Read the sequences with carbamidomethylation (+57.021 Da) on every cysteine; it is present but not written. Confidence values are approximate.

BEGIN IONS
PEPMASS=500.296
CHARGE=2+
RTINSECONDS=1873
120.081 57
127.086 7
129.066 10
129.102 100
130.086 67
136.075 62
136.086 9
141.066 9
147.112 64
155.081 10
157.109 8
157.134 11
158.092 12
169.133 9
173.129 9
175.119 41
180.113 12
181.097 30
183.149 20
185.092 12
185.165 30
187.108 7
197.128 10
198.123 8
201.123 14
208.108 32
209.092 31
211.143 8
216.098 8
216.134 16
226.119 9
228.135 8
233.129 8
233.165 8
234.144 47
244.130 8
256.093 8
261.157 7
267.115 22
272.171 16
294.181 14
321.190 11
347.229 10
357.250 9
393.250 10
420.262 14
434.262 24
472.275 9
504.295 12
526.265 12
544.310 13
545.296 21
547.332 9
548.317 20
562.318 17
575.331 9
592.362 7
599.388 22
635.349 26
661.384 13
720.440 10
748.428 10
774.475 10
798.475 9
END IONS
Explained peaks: y1 +K 147.11, y2 +S 234.14, y3 +L 347.23, y4 +S 434.26, y5 +Q 562.32, y6 +V 661.38, y7 +L 774.48, b2 +QP 226.12, y1-18 129.10, y1-17 130.09, y2-18 216.13, y5-18 544.31, y5-17 545.30, b2-18 208.11, b2-17 209.09, b3-18 321.19, b4-18 420.26, b5-18 548.32, b6-18 635.35, b7-18 748.43, a2 198.12
Leading candidate: QPLVQSLSK
Assignment confidence: 99%
PTMs: none
Elemental formula: C44H78N12O14
Cleavages seen: 7 of 8
Protein match: D-2-hydroxyglutarate dehydrogenase (PMI1419, B4EX54)

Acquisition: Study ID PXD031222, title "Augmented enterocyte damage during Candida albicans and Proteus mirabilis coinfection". The study's record names Candida albicans and Proteus mirabilis HI4320. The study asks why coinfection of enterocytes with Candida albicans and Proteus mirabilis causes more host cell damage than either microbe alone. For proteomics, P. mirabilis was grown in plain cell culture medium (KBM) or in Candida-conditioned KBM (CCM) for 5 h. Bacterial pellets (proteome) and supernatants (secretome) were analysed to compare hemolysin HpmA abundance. Sample conditions: strain: HI4320; medium: KBM cell culture medium; treatment: none (unconditioned medium); time: 5 h. Peptides were produced with trypsin as the protease. Source instrument: Q Exactive HF.